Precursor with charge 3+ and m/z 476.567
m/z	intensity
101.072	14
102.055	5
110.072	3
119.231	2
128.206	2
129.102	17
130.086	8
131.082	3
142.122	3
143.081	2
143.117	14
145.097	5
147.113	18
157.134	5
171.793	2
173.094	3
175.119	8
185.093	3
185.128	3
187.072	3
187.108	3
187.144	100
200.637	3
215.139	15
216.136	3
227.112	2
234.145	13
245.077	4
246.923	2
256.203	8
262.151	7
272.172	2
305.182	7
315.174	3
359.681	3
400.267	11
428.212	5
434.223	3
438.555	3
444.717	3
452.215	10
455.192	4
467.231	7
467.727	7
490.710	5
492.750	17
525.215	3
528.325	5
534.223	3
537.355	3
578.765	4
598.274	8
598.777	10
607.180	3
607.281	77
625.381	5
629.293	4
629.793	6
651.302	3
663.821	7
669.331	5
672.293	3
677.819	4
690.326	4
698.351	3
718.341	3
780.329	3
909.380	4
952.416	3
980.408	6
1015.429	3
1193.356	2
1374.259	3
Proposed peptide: TLGGDGHRAEEASK
Confidence: firm
Other candidates: nothing close
Calculated mass: 1426.6801 Da
Matched intensity: 56%
Cleavages seen: 8 of 13
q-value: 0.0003
Protein match: A-kinase anchor protein 12 (Akap12, Q9WTQ5)
Position in protein: 692-705
Organism: Mus musculus
Measured neutral mass: 1426.679 Da
Residues whose order the peaks leave open: G4-D5, G6-E10
Peak annotations: imm E 102.055, imm H 110.072, y1-H2O 129.102, y1-NH3 130.086, y1 147.113, a2 187.144, b2 215.139, y2-H2O 216.136, y2 234.145, y3 305.182, y4 434.223, y9 2+ 492.750, y11 2+ 578.765, y12-H2O 2+ 598.274, y12-H2O 2+ isotope 598.777, y12 2+ 607.281, y13 2+ 663.821

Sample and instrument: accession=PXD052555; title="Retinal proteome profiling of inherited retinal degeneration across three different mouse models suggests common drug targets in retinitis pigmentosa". organism=Mus musculus. Sample conditions: material: retina; genotype: Pde6b rd10 homozygous; health: retinitis pigmentosa model; time: postnatal day 38; setting: dark rearing to postnatal day 28, then cyclic light rearing for 9 days; sex: male. Cleavage enzyme: trypsin. Mass spectrometer: Q Exactive. Fragmentation method: HCD.